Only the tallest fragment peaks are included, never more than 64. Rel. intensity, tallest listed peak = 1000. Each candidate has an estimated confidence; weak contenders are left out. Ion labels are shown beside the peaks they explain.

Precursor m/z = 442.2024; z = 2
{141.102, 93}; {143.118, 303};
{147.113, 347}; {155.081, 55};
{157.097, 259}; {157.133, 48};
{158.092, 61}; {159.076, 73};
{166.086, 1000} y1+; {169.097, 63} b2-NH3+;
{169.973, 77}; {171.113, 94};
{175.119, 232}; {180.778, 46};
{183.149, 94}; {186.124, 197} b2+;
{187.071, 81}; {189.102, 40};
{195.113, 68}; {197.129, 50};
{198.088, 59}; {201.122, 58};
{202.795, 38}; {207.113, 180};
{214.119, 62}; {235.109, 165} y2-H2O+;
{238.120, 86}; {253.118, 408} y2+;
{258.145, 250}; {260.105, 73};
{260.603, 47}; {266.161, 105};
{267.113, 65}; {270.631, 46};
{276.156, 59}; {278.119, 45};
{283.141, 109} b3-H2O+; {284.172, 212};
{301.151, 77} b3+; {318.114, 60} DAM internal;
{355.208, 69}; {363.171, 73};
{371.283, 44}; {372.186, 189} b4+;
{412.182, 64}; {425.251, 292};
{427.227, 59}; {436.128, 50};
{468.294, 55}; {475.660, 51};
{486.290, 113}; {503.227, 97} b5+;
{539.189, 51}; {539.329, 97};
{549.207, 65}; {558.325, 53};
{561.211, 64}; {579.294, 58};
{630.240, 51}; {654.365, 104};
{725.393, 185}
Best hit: GKDAMQSF (almost certain)
Chemical formula: C37H58N10O13S | Monoisotopic mass: 882.3906 Da | Error: -0.3 ppm | Explained intensity: 32% | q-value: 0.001 | Specificity: one end was not made by the enzyme | Residues whose order the peaks leave open: G1-K2

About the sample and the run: The sample derives from Homo sapiens. Digested with trypsin. These are HCD spectra acquired on Q Exactive.